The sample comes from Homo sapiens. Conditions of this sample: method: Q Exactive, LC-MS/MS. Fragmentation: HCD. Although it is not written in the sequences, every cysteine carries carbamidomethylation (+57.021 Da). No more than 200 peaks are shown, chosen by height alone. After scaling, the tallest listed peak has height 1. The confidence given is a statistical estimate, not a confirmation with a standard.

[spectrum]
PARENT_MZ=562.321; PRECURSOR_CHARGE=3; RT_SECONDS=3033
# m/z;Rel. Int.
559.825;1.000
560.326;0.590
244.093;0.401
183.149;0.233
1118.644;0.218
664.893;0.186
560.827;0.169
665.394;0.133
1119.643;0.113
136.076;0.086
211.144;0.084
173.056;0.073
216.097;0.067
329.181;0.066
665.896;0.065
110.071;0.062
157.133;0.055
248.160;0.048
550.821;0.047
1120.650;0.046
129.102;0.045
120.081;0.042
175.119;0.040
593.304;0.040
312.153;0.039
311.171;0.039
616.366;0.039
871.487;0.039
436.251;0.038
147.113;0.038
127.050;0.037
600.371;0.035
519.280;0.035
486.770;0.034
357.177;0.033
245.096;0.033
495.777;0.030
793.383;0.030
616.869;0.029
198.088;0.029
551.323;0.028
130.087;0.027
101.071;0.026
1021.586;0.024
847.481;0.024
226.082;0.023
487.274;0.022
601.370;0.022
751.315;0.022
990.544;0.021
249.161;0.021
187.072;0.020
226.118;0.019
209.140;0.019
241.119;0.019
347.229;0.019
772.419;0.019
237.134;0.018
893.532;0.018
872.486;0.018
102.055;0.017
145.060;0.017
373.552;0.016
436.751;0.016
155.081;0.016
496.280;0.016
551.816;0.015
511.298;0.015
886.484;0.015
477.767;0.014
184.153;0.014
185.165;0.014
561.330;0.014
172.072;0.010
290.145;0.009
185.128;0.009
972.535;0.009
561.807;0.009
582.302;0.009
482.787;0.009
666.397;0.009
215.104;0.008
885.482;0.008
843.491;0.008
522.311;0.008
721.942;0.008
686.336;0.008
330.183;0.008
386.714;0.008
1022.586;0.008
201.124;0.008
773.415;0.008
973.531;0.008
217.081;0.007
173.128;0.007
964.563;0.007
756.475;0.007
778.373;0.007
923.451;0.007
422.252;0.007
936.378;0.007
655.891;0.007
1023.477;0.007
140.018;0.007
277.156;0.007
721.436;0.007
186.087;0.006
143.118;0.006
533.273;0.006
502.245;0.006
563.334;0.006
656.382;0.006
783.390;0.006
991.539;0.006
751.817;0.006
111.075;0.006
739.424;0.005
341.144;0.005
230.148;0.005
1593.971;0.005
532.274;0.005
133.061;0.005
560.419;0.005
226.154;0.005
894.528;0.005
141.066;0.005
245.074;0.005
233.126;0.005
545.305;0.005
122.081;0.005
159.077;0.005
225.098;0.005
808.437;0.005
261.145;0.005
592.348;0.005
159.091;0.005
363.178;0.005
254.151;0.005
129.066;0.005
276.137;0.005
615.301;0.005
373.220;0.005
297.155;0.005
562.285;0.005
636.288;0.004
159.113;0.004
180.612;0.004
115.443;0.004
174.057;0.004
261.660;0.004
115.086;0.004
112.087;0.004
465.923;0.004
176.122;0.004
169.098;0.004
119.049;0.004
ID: GDALPIPGAHRPGVVTK
Conf.: 99%
Mods: none; Molecular formula: C75H125N23O21; Matched intensity: 78%; Bonds covered: 13 of 16; From protein: Cytosolic 10-formyltetrahydrofolate dehydrogenase (ALDH1L1, O75891); Residues: 258-274; Residues whose order the peaks leave open: G1-D2, P12-V14
Fragment ions:
GA-CO internal 101.071
immonium H 110.071
immonium H isotope 111.075
immonium R-NH3 112.087
GA internal 129.066
y1-H2O 129.102
y1-NH3 130.087
a2 145.060
y1 147.113
PG internal 155.081
AL-CO internal 157.133
DA-CO internal 159.077
b2 173.056
VT-CO internal 173.128
b2 isotope 174.057
LP-CO internal 183.149
LP-CO internal isotope 184.153
AL internal 185.128
DA internal 187.072
VT internal 201.124
LP internal 211.144
a3 216.097
b3-H2O 226.082
PGA internal 226.118
y2-H2O 230.148
b3 244.093
b3 isotope 245.096
y2 248.160
PGV internal 254.151
a4 329.181
a4 isotope 330.183
y3 347.229
b4 357.177
PGAH internal 363.178
y9^2+ 482.787
y10^2+ 511.298
PGAHR internal 519.280
y11-H2O^2+ 550.821
y11-H2O^2+ isotope 551.323
y11^2+ 559.825
y11^2+ isotope 560.326
y11^2+ 2nd isotope 560.827
y11^2+ 3rd isotope 561.330
y6 600.371
y6 isotope 601.370
y12^2+ 616.366
y12^2+ isotope 616.869
y13-H2O^2+ 655.891
y13-NH3^2+ 656.382
y13^2+ 664.893
y13^2+ isotope 665.394
y13^2+ 2nd isotope 665.896
y13^2+ 3rd isotope 666.397
y14^2+ 721.436
y14^2+ isotope 721.942
y7 756.475
y8 893.532
y8 isotope 894.528
y9 964.563
y10 1021.586
y10 isotope 1022.586
y11 1118.644
y11 isotope 1119.643
y11 2nd isotope 1120.650